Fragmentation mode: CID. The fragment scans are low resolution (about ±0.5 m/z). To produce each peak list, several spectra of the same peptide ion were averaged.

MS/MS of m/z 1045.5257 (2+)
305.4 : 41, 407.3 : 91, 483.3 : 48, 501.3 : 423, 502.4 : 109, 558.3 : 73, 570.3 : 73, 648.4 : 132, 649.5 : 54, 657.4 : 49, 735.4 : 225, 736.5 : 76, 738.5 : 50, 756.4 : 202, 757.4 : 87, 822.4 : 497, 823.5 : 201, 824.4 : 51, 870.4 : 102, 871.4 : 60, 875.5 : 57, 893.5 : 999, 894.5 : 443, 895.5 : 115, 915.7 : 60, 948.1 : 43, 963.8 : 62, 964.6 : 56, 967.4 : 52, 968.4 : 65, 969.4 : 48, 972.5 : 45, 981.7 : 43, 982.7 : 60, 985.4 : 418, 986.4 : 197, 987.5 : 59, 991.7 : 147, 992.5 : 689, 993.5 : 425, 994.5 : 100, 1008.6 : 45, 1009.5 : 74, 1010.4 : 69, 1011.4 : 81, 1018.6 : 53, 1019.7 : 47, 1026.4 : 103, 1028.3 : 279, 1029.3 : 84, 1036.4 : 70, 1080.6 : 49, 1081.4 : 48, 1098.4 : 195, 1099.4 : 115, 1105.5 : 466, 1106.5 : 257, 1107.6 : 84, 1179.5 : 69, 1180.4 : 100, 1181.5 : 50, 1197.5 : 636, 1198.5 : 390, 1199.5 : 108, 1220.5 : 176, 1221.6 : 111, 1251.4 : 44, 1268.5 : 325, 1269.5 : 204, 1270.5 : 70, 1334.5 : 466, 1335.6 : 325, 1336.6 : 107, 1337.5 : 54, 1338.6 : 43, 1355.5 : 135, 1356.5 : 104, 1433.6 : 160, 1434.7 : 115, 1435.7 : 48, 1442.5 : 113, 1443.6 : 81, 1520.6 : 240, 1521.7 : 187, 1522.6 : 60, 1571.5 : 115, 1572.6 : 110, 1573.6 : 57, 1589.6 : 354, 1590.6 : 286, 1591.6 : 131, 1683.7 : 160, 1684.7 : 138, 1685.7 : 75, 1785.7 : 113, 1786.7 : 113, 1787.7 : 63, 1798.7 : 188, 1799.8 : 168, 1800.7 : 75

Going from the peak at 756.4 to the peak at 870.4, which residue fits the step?
The difference is 114.0, which corresponds to asparagine (N), residue mass 114.0.

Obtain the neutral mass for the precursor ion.
First m/z − 1.00728, then × 2: 2089.037 Da.

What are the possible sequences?
YKDYSVNDLVASSFPVSAK
Conf.: 99%
Alternative assignments: n/a

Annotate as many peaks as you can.
y5 501.3 | y6 648.4 | y7 735.4 | y8 822.4 | y9 893.5 | y10 992.5 | y11 1105.5 | y12 1220.5 | y13 1334.5 | y14 1433.6 | y15 1520.6 | y16 1683.7 | y17 1798.7 | b3 407.3 | b4 570.3 | b5 657.4 | b6 756.4 | b7 870.4 | b8 985.4 | b9 1098.4 | b10 1197.5 | b11 1268.5 | b12 1355.5 | b13 1442.5 | b14 1589.6 | b16 1785.7 | y5-18 483.3 | y9-18 875.5 | b8-18 967.4 | b8-17 968.4 | b9-18 1080.6 | b10-18 1179.5 | b10-17 1180.4 | b11-17 1251.4 | parent-18^2+ 1036.4 | y5 13C 502.4 | y6 13C 649.5 | y7 13C 736.5 | b6 13C 757.4 | y8 13C 823.5 | b7 13C 871.4 | y9 13C 894.5 | b8-17 13C 969.4 | b8 13C 986.4 | y10 13C 993.5 | b9 13C 1099.4 | y11 13C 1106.5 | b10-17 13C 1181.5 | b10 13C 1198.5 | y12 13C 1221.6 | b11 13C 1269.5 | y13 13C 1335.6 | b12 13C 1356.5 | y14 13C 1434.7 | b13 13C 1443.6 | y15 13C 1521.7 | b14 13C 1590.6 | y16 13C 1684.7 | b16 13C 1786.7 | y17 13C 1799.8

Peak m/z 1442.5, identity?
You are looking at b13 at m/z 1442.5, which corresponds to the first 13 residues (YKDYSVNDLVASS), charge 1+.